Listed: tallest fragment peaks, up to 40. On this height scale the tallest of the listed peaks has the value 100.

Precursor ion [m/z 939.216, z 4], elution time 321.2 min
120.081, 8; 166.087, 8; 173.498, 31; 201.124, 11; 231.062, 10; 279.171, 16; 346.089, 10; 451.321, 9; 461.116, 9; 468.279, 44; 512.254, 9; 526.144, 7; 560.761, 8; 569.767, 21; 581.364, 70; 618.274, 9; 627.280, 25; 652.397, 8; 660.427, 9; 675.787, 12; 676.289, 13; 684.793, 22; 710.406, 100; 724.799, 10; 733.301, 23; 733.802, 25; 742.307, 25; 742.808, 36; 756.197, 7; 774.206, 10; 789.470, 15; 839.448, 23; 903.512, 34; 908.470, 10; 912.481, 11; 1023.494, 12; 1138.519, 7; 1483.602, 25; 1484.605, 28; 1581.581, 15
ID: (tmtpro)-ELLENPVQPINDM(ox)SYFGC(cam)LDSVMENSK(tmtpro)
Estimated confidence: 50%
Other contenders: (tmtpro)-ELLENPVQPINDMSYFGC(cam)LDSVM(ox)ENSK(tmtpro) (prob. 5%)
Too few site-determining ions to place the modification firmly.
Neutral mass: 3752.835 Da
Fragment ions for the leading candidate:
| m/z | ion |
|---|---|
| 120.081 | imm F |
| 451.321 | y1 |
| 652.397 | y3 |
| 660.427 | b3 |
| 789.470 | b4 |
| 903.512 | b5 |
| 912.481 | y5 |

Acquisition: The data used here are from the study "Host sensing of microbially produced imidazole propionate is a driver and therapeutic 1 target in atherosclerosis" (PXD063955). Organism: Mus musculus. Cleaved with trypsin. How were the spectra acquired? On Orbitrap Fusion, using HCD.